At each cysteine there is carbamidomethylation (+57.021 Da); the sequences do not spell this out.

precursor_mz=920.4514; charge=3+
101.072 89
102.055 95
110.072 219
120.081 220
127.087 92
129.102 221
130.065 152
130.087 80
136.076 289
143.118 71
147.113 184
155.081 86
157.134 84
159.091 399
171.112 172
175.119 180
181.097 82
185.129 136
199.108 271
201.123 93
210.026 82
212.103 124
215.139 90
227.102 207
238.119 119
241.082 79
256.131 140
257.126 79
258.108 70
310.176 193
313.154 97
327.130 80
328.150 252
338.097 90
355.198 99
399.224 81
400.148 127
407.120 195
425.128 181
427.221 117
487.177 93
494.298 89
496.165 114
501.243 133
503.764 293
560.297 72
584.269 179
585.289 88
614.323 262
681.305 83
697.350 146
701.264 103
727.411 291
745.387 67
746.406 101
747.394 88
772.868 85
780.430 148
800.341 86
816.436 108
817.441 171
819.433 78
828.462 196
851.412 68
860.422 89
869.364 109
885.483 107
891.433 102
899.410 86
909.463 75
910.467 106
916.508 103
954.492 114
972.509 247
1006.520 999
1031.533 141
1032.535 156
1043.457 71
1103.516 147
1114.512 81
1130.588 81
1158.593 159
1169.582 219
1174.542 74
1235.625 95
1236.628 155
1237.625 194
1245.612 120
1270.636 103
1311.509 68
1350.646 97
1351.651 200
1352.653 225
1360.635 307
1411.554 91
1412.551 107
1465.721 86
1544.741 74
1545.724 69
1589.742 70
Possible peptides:
1. RNTEILTGSWSDQTYPEGTQAIYK with an M+1 precursor, probability 90%
Mods: none | Matched intensity: 43% | Bond coverage: 17 of 23 | Precursor neutral mass: 2758.332 Da (M+1 peak) | Order not shown by the fragments: R1-E4, G18-Q20, A21-I22
Matched peaks: 147.113 = y1+; 310.176 = y2+; 494.298 = y4+; 780.430 = y7+; 909.463 = y8+; 1006.520 = y9+; 503.764 = y9++; 1169.582 = y10+; 585.289 = y10++; 1270.636 = y11+; 501.243 = b4+; 614.323 = b5+; 727.411 = b6+; 828.462 = b7+; 885.483 = b8+; 972.509 = b9+; 1158.593 = b10+; 1245.612 = b11+; 1360.635 = b12+; 1589.742 = b14+; 129.102 = y1-H2O+; 130.087 = y1-NH3+; 355.198 = b6-H2O++; 954.492 = b9-H2O+; 1130.588 = a10+; 584.269 = int. PEGTQA; 101.072 = Imm-Q; 102.055 = Imm-E; 136.076 = Imm-Y; 159.091 = Imm-W; 910.467 = y8+ isotope

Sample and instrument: Sample species: Homo sapiens. Recorded for this sample: material: liver tissue; method: LC-MS/MS, Q Exactive HF. The digest was prepared with trypsin. These are HCD spectra.